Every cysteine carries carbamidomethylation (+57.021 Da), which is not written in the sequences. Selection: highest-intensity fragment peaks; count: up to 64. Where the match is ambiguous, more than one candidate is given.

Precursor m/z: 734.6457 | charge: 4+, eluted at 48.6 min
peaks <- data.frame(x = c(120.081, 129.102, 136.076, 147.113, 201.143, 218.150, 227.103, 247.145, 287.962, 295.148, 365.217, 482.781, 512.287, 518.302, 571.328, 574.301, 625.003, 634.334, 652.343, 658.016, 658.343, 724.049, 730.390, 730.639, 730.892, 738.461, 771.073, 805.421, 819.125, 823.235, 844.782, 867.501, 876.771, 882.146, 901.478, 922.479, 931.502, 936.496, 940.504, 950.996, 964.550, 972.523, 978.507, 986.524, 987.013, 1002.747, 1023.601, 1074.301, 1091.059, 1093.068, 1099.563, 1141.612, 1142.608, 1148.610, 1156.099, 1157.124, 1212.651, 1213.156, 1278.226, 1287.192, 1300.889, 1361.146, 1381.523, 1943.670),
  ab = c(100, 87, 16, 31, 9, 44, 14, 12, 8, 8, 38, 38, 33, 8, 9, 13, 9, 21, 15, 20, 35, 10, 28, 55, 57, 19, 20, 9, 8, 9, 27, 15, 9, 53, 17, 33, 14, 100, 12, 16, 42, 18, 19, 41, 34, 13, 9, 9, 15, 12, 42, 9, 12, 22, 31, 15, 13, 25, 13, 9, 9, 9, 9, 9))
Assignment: KYLYEIARRHPYFYAPELLFFAK
Assignment confidence: confident, 99%
PTMs: none
Molecular formula: C146H207N33O32
Monoisotopic mass: 2934.5585 Da
Precursor mass error: -1.6 ppm
Share of listed intensity explained: 67%
Protein's organism: Homo sapiens
Neutral mass: 2934.554 Da
Assignments: 120.081 (imm. F) | 129.102 (y1-18) | 136.076 (imm. Y) | 147.113 (y1) | 218.150 (y2) | 227.103 (internal PE) | 365.217 (y3) | 482.781 (y8(2+)) | 512.287 (y4) | 518.302 (y9(2+)) | 634.334 (b14(3+)) | 658.016 (b15(3+)) | 730.390 (parent-17(4+)) | 730.639 (parent-17(4+) M+1) | 730.892 (parent-17(4+) M+2) | 738.461 (y6) | 771.073 (b18(3+)) | 867.501 (y7) | 882.146 (y21(3+)) | 936.496 (y22(3+)) | 950.996 (b14(2+)) | 964.550 (y8) | 986.524 (b15(2+)) | 1091.059 (b17-17(2+)) | 1099.563 (b17(2+)) | 1156.099 (b18(2+)) | 1212.651 (b19(2+)) | 1213.156 (b19(2+) M+1)

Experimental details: Sampled organism(s): Homo sapiens. The protease here was trypsin. Peptides were fragmented with HCD.